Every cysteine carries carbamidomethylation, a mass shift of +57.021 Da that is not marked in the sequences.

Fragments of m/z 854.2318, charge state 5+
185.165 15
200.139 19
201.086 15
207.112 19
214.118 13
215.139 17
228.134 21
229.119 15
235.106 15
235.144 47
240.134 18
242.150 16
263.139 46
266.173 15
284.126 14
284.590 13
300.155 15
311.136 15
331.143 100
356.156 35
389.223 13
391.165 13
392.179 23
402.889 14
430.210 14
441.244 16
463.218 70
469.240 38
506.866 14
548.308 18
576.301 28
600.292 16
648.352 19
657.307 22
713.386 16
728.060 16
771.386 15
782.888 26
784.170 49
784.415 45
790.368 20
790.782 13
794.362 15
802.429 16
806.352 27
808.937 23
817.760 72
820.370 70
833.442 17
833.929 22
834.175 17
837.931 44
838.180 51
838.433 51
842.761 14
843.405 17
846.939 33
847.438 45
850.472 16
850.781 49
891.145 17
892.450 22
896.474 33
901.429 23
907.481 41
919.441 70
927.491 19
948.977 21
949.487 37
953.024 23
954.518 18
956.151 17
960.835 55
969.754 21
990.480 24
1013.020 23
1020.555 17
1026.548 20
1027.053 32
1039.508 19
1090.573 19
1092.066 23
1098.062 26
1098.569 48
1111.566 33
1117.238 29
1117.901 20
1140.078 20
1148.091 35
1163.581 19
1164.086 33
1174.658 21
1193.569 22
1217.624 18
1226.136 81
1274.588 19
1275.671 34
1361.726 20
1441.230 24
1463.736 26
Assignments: [(200.139, "internal-NI-CO"), (201.086, "internal-EA"), (215.139, "internal-TI"), (228.134, "internal-NI"), (229.119, "internal-VE"), (235.144, "a(2)"), (263.139, "b(2)"), (300.155, "internal-VEA"), (331.143, "internal-ICG"), (356.156, "internal-PSGN"), (392.179, "b(3)"), (430.210, "internal-CGLV"), (463.218, "b(4)"), (469.240, "internal-PSGNI"), (548.308, "a(5)"), (576.301, "b(5)"), (600.292, "y(5)"), (782.888, "y(14)^2"), (817.760, "y(22)^3"), (820.370, "b(7)"), (837.931, "y(15)-H2O^2"), (838.433, "y(15)-NH3^2"), (843.405, "y(7)"), (846.939, "y(15)^2"), (847.438, "y(15)^2 M+1"), (850.781, "y(23)^3"), (896.474, "y(16)^2"), (901.429, "b(8)-H2O"), (907.481, "y(25)^3"), (919.441, "b(8)"), (960.835, "y(26)^3"), (990.480, "y(8)"), (1026.548, "y(18)^2"), (1027.053, "y(18)^2 M+1"), (1090.573, "y(19)^2"), (1148.091, "y(20)^2"), (1217.624, "y(22)-NH3^2"), (1226.136, "y(22)^2"), (1274.588, "b(12)"), (1275.671, "y(23)^2"), (1463.736, "y(13)")]
Top candidate: YVEAIEDVPSGNICGLVGVDQFLVKTGTITTFKDAHNMK [almost certain]
Calculated mass: 4266.1341 Da | Share of listed intensity explained: 54% | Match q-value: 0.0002 | Protein match: Eukaryotic translation elongation factor 2 (eEF2, P13060) | Protein positions: 443-481 | Observed mass: 4266.123 Da | Order not fixed by the main ion series: Y1-V2, E6-D7, P9-N12, G15-L16, G18-V19, F22-L23, G27-T31, K33-D34, A35-K39

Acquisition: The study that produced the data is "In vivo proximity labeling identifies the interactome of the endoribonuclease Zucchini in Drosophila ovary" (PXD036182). Biological source: Drosophila melanogaster. The sample: material: ovary; extract: streptavidin-enriched biotinylated peptides. Digest: trypsin. Instrument: Orbitrap Eclipse, HCD.